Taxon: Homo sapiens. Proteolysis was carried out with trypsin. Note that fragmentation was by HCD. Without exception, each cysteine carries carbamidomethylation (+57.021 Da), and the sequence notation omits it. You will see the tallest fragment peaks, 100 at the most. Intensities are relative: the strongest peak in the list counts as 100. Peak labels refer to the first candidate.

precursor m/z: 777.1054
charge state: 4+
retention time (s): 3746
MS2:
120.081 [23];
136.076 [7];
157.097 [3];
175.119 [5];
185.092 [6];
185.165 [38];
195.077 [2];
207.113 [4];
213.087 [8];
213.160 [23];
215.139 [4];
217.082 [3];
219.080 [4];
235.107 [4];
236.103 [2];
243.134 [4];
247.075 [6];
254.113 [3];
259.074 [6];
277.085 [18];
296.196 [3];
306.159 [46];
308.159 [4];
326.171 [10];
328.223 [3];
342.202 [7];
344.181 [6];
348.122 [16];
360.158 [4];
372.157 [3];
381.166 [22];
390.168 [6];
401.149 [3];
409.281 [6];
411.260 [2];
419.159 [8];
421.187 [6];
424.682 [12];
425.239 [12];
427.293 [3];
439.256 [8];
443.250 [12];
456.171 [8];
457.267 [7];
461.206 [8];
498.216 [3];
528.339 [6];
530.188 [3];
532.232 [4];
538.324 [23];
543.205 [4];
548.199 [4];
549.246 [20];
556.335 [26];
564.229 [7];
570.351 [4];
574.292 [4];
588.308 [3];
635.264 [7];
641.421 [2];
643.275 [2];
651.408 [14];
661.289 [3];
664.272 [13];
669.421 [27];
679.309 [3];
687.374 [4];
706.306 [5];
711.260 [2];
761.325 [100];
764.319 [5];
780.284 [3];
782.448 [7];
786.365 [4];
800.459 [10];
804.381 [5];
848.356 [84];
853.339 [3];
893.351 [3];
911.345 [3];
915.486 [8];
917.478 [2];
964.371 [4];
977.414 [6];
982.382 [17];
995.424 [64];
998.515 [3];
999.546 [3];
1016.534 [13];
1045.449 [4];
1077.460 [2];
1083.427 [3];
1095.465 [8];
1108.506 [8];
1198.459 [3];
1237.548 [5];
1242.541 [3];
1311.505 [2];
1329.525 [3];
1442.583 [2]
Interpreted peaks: 120.081 F immonium | 136.076 Y immonium | 157.097 internal-PS-CO | 175.119 y1 | 185.092 internal-PS | 185.165 a2 | 207.113 internal-FS-CO | 213.087 internal-PD | 213.160 b2 | 215.139 internal-TL | 217.082 internal-DT | 219.080 internal-AM[Oxidation] | 235.107 internal-FS | 243.134 internal-IE | 247.075 internal-MD | 259.074 internal-M[Oxidation]E-H2O | 277.085 internal-M[Oxidation]E | 306.159 y2 | 326.171 internal-IET-H2O | 328.223 internal-TLL | 342.202 b3 | 344.181 internal-IET | 348.122 internal-MDT | 360.158 internal-LMD | 372.157 y6-H2O^2 | 381.166 y6^2 | 390.168 internal-M[Oxidation]EL | 419.159 internal-EAAM[Oxidation] | 421.187 y3 | 424.682 y7^2 | 425.239 b4-H2O | 443.250 b4 | 456.171 internal-PDQD | 457.267 internal-IETL | 461.206 internal-LMDT | 498.216 y8^2 | 528.339 a5 | 538.324 b5-H2O | 549.246 y4 | 556.335 b5 | 564.229 internal-PSSYE | 635.264 internal-PSSYEA | 641.421 a6 | 651.408 b6-H2O | 664.272 y5 | 669.421 b6 | 761.325 y6 | 782.448 b7-H2O | 800.459 b7 | 848.356 y7 | 915.486 b8 | 977.414 y8-H2O | 995.424 y8 | 998.515 b9-H2O | 1016.534 b9 | 1045.449 y18^2 | 1108.506 y9 | 1237.548 y10
Peptide call: VIETLLMDTPSSYEAAM[Oxidation]ELFSPDQDMR
P(correct): 0.99
Other candidates: none found
Molecular formula: C133H209N31O48S3; Error: -3.3 ppm; Intensity explained: 84%; Bonds covered: 18 of 26; Protein match: Uteroglobin (SCGB1A1, P11684); Position in protein: 30-56; Species: Homo sapiens; Observed mass: 3104.392 Da; Residues whose order the peaks leave open: V1-I2, P10-M17